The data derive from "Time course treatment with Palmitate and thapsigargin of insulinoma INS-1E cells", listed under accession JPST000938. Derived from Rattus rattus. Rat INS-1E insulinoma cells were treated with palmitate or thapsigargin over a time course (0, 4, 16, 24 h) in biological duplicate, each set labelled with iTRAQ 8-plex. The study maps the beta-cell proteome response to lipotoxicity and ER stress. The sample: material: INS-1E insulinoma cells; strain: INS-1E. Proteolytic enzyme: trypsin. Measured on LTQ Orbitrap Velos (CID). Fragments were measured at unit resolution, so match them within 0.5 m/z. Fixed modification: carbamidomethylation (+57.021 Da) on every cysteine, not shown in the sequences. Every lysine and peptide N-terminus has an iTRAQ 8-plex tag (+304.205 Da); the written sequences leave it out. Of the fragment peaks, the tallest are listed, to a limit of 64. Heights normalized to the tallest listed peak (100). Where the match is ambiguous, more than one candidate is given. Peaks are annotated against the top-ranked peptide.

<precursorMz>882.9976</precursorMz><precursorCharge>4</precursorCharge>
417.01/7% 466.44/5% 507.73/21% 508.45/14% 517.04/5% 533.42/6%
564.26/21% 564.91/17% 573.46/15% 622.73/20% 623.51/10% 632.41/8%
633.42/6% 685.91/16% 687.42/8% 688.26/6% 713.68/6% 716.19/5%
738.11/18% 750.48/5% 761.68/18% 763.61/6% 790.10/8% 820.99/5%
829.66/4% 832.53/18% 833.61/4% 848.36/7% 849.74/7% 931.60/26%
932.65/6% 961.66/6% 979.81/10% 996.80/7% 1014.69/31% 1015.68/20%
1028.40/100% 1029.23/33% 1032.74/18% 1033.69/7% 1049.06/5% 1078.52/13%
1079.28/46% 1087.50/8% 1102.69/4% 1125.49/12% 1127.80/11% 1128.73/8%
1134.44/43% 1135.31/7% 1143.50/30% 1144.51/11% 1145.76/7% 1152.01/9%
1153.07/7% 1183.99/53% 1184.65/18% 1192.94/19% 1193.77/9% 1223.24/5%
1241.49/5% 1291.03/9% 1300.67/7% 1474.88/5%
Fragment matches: {"b2+": 533.42, "b8++": 573.46, "b3+": 632.41, "y19+++": 685.91, "b11++": 738.11, "b4+": 761.68, "b5+": 832.53, "b5+ iso1": 833.61, "b6+": 931.60, "b6+ iso1": 932.65, "y18++": 979.81, "b7-H2O+": 1014.69, "b7-H2O+ iso1": 1015.68, "y19++": 1028.40, "b7+": 1032.74, "b7+ iso1": 1033.69, "y20++": 1078.52, "b8-H2O+": 1127.80, "b8-H2O+ iso1": 1128.73, "y21-H2O++": 1134.44, "y21++": 1143.50, "b8+": 1145.76, "y22-H2O++": 1183.99, "y22++": 1192.94, "y24-H2O++": 1291.03, "b11+": 1474.88}
Candidate peptides: {"EVVEAVTIVETPPM(+15.99)VVVGIVGYVETPRGLR": "90%"}
Molecular formula: C152[13C]7H266N39[15N]O47S | Theoretical neutral mass: 3527.9580 Da | Mass error: +0.9 ppm | Protein: Large ribosomal subunit protein uL3 (Rpl3, P21531) | Neutral mass: 3527.961 Da